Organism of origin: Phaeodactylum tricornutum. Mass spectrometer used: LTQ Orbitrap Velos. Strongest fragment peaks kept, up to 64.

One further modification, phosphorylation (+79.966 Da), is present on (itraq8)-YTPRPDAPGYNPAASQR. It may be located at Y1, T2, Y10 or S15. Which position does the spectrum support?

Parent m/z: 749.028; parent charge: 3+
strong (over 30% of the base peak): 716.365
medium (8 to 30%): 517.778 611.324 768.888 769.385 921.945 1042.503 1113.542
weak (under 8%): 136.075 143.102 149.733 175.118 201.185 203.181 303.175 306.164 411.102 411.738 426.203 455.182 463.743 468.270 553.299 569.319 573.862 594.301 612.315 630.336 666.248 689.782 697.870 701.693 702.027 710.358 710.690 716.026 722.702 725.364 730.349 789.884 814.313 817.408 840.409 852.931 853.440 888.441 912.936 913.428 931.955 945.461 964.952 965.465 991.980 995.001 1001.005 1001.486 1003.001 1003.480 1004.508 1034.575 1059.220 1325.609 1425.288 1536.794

The position is S15, as in (itraq8)-YTPRPDAPGYNPAAS(ph)QR. The observation of b11^2 at 768.888, b14^2 at 888.441 and b11 at 1536.794 is consistent with S15 and inconsistent with Y10. When tested against b4^2 at 411.738, b6^2 at 517.778 and b11^2 at 768.888, the placement at S15 holds and the placement at T2 does not. b1 at 468.270, b6^2 at 517.778 and b11^2 at 768.888 can be matched with the modification on S15, but not with it on Y1.

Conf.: 99%
Interpreted peaks: [(136.075, "Y immonium"), (175.118, "y1"), (303.175, "y2"), (306.164, "y6-H3PO4^2"), (411.738, "b4^2"), (468.270, "b1"), (517.778, "b6^2"), (553.299, "b7^2"), (569.319, "b2"), (611.324, "y6-H3PO4"), (630.336, "b9^2"), (716.365, "p-H3PO4^3"), (725.364, "y7-H3PO4"), (768.888, "b11^2"), (769.385, "b11^2+i"), (789.884, "y15-H3PO4^2"), (817.408, "b12^2"), (840.409, "y16-H3PO4^2"), (852.931, "b13^2"), (853.440, "b13^2+i"), (888.441, "b14^2"), (945.461, "y9-H3PO4"), (1034.575, "b6"), (1042.503, "y10-H3PO4"), (1113.542, "y11-H3PO4"), (1325.609, "y13-H3PO4"), (1536.794, "b11")]